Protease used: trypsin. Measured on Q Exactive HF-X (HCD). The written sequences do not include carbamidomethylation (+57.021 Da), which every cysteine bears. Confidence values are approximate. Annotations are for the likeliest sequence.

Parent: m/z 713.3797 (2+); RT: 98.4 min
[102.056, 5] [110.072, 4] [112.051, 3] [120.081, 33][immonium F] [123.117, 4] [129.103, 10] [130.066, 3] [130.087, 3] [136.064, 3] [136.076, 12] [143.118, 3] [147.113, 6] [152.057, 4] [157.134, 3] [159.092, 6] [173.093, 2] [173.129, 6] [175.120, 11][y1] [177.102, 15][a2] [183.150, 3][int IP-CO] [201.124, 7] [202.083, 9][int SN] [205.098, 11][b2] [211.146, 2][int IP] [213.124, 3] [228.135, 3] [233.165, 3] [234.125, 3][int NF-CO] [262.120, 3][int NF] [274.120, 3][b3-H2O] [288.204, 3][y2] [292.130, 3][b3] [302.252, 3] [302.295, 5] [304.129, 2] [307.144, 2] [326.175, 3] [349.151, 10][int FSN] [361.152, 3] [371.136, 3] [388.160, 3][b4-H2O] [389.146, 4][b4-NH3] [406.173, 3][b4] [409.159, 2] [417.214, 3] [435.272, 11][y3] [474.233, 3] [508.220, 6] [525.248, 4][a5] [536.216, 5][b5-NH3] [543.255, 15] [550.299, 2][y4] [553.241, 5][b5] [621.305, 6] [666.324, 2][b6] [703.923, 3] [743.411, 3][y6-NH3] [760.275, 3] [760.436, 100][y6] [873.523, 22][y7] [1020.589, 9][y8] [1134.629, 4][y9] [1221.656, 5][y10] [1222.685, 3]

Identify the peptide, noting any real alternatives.
GFSNFIPLDFLR (99%)